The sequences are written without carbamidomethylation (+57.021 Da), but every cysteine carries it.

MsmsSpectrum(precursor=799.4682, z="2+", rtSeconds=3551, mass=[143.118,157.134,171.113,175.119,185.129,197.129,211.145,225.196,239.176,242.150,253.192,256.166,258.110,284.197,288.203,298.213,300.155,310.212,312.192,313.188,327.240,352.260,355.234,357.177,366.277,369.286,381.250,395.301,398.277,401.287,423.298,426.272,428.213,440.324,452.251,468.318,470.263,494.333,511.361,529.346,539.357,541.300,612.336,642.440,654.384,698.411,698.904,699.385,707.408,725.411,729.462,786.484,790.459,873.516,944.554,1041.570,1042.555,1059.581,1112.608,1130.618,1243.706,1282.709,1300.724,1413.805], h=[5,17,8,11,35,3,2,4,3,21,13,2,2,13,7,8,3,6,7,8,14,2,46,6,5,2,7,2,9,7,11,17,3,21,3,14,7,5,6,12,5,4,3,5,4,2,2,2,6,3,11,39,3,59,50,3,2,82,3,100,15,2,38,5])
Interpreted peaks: y11 = 1130.618, y10 = 1059.581, y8 = 873.516, y9 = 944.554, b4 = 355.234, y7 = 786.484, y13 = 1300.724, b2 = 185.129, a5 = 440.324, IQ internal = 242.150, a2 = 157.134, y12 = 1243.706, a4 = 327.240, b5 = 468.318, LLG internal = 284.197, y4 = 529.346, y1 = 175.119, y6 = 729.462, LG internal = 171.113, b3 = 298.213, y3 = 401.287, y2 = 288.203, GLAD internal = 357.177, y14++ = 707.408, a6 = 511.361, b6 = 539.357, y14 = 1413.805, LG-CO internal = 143.118, b7 = 654.384, y11-H2O = 1112.608, y10-H2O = 1041.570, prec-H2O++ = 790.459, LAD internal = 300.155, y10-NH3 = 1042.555, ADA internal = 258.110, y13-H2O = 1282.709
Best candidate: ALLGLADASGSIQLLR, 0.99
Theoretical neutral mass: 1596.9199 Da
Matched intensity: 83%
Protein match: Diphthine methyltransferase (DPH7, Q9BTV6)
Species: Homo sapiens
Neutral mass: 1596.922 Da

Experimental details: Species: Homo sapiens. The technique used to fragment the peptides was HCD.